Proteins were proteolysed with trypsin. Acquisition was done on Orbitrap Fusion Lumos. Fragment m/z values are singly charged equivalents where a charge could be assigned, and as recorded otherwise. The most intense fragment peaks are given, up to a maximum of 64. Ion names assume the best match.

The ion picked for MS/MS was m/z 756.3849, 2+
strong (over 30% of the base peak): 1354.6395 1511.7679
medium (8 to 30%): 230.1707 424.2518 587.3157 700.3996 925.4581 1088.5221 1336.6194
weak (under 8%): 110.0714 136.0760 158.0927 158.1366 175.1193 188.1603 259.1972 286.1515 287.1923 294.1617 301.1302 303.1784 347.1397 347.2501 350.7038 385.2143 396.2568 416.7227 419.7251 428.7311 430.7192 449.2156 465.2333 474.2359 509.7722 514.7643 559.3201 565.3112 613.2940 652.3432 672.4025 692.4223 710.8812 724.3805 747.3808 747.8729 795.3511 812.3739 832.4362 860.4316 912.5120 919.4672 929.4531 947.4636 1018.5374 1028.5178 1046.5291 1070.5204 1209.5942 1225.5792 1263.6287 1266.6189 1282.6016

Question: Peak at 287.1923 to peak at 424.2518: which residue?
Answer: The gap amounts to 137.0595; the matching residue is histidine (H) at residue mass 137.0589.

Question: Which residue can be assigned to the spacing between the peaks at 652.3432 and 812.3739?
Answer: The separation is 160.0307, consistent with cysteine (C) with carbamidomethylation at residue mass 160.0306.

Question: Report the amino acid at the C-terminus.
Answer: Arginine, symbol R.

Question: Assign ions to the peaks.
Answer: 1511.7679: precursor, 1088.5221: y9, 925.4581: y8, 424.2518: b2, 230.1707: tag ion, 587.3157: b3, 700.3996: b4, 175.1193: y1, 465.2333: b6-H2O++, 812.3739: y7, 396.2568: a2, 1225.5792: y10, 947.4636: b6, 860.4316: b5, 287.1923: b1, 929.4531: b6-H2O, 430.7192: b5++, 1046.5291: b7, 1018.5374: a7, 474.2359: b6++, 652.3432: y6, 1209.5942: b8, 559.3201: a3, 136.0760: immonium Y, 286.1515: y3-NH3, 110.0714: immonium H, 514.7643: b7-H2O++, 449.2156: y4-NH3, 158.0927: y1-NH3, 747.3808: precursor-H2O++, 919.4672: a6, 1266.6189: b9, 259.1972: a1, 1028.5178: b7-H2O, 303.1784: y3, 565.3112: y5, 795.3511: y7-NH3, 613.2940: y10++, 1070.5204: y9-H2O, 347.1397: internal C[+57.0215]SV, 832.4362: a5, 747.8729: precursor-NH3++, 672.4025: a4

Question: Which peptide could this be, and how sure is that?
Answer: [+229.1629]-GHYLC[+57.0215]SVYGAR
Posterior probability: 99%

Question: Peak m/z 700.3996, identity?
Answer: The signal at m/z 700.3996 is annotated b4: the first 4 residues (GHYL), charge 1+.

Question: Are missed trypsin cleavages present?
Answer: It has none.

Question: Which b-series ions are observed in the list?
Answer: b1, b2, b3, b4, b5, b6, b7, b8 and b9.

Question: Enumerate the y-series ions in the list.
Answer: y1, y3, y5, y6, y7, y8, y9 and y10.